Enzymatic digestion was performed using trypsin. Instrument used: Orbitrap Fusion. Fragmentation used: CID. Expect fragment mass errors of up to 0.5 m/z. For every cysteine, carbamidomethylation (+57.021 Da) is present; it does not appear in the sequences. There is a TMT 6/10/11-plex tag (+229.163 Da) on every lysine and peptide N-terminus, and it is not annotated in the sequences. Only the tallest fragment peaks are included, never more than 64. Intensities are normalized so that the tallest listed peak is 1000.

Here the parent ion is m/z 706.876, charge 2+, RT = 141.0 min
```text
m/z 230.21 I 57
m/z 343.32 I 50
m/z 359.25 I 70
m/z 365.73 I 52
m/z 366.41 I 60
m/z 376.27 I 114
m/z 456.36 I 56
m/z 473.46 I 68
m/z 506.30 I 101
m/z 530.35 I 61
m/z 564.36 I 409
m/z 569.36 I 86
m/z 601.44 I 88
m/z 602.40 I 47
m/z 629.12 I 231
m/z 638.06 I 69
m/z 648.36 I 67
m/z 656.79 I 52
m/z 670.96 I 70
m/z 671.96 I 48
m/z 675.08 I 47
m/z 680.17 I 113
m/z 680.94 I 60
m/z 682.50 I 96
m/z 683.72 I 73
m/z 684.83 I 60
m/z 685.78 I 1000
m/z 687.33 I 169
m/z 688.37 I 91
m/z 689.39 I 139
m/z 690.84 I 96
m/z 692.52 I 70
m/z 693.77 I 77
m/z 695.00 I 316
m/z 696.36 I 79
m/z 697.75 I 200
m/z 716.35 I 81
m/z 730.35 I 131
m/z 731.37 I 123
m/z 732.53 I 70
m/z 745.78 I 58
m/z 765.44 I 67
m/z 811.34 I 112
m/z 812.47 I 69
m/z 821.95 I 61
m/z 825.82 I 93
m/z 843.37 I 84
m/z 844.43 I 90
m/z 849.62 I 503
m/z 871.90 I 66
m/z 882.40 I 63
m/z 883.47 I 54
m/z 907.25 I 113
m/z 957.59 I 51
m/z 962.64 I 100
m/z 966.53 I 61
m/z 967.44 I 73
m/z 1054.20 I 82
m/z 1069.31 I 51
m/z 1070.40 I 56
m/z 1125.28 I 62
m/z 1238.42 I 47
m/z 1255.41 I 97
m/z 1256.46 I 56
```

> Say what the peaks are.
  564.36 y4
  907.25 y7
  359.25 b1
  506.30 b2
  849.62 b5
  962.64 b6
  716.35 b4-H2O
  697.75 prec-H2O²⁺

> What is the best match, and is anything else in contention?
EFPMDLYIR
Chance of being right: 0.95

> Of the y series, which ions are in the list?
y4 and y7.

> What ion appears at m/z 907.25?
That's y7 at m/z 907.25, in other words the last 7 residues (PMDLYIR), charge 1+.